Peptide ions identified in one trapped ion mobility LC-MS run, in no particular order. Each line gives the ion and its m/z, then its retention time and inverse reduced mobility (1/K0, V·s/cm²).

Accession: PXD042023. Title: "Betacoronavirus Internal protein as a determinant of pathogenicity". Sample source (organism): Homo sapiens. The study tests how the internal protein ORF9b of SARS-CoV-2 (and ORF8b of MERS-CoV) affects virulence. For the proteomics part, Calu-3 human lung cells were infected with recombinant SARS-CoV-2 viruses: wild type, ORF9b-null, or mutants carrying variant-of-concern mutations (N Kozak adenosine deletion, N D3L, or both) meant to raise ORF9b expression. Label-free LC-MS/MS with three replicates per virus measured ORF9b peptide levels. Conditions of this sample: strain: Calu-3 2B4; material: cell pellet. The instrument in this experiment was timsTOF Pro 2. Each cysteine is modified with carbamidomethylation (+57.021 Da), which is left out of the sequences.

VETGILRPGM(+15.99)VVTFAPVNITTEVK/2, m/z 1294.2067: 45.6 min, 1/K0 1.370
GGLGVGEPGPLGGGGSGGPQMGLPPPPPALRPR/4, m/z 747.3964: 43.4 min, 1/K0 1.037
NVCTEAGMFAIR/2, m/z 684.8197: 36.6 min, 1/K0 0.958
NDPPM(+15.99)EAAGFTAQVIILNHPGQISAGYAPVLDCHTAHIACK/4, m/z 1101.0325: 43.9 min, 1/K0 1.222
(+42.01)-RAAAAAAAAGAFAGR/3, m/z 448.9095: 36.2 min, 1/K0 0.747
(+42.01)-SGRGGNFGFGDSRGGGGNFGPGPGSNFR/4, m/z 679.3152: 30.5 min, 1/K0 0.909
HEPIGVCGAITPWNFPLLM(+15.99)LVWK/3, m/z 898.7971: 57.3 min, 1/K0 1.027
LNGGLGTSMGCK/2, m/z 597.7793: 19.8 min, 1/K0 0.894